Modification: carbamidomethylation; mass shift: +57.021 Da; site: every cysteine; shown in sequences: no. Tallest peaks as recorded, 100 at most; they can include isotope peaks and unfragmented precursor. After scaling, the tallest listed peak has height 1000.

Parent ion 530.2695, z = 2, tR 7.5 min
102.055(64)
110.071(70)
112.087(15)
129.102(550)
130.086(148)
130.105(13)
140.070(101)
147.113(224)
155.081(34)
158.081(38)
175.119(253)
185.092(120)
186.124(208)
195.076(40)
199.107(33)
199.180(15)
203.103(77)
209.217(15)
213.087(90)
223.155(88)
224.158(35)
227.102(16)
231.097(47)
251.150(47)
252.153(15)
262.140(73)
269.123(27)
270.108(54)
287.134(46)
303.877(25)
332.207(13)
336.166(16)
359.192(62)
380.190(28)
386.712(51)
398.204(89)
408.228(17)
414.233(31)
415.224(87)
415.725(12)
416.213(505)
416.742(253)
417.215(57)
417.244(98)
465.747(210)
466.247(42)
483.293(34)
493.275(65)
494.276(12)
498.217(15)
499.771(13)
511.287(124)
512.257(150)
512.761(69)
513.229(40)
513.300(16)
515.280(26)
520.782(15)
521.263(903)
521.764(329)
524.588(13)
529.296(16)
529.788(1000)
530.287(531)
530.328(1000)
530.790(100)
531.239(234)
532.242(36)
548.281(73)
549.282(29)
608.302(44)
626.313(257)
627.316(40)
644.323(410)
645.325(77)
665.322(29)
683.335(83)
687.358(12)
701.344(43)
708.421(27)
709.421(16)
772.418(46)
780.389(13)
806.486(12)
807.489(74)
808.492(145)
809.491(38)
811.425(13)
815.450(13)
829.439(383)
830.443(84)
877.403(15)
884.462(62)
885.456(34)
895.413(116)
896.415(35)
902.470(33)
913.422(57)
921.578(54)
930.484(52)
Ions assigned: 147.113 y1, 262.140 y2, 359.192 y3, 772.418 y7, 386.712 y7++, 829.439 y8, 415.224 y8++, 930.484 y9, 465.747 y9++, 231.097 b2, 416.213 b4, 644.323 b6, 701.344 b7, 913.422 b9, 129.102 y1-H2O, 130.086 y1-NH3, 513.229 y5-H2O, 811.425 y8-H2O, 213.087 b2-H2O, 270.108 b3-H2O, 398.204 b4-H2O, 511.287 b5-H2O, 626.313 b6-H2O, 683.335 b7-H2O, 780.389 b8-H2O, 895.413 b9-H2O, 102.055 a1, 203.103 a2, 521.263 parent-H2O++, 155.081 int. GP, 186.124 int. GK, 414.233 int. GKLD, 130.105 y1-H2O isotope, 415.725 y8++ isotope, 417.215 b4 isotope, 466.247 y9++ isotope, 521.764 parent-H2O++ isotope, 627.316 b6-H2O isotope, 645.325 b6 isotope, 830.443 y8 isotope, 896.415 b9-H2O isotope
ID: ETGKLDGPDK
Conf.: 0.99
PTMs: none
Calculated monoisotopic mass: 1058.5244 Da
Precursor mass error: +0.0 ppm
Matched intensity: 52%
Bonds covered: 8 of 9
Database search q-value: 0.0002
Protein match: NAD-dependent protein deacetylase sirtuin-3, mitochondrial (SIRT3, Q9NTG7)
Protein's organism: Homo sapiens
Precursor neutral mass: 1058.524 Da

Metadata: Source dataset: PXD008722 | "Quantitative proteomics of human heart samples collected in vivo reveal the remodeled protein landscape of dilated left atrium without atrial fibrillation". The biological material was derived from Homo sapiens. Conditions of this sample: material: right atrium biopsy; clinical group: mitral valve regurgitation; fraction: 5. Protease used: trypsin. Spectra from Q Exactive, fragmentation method HCD.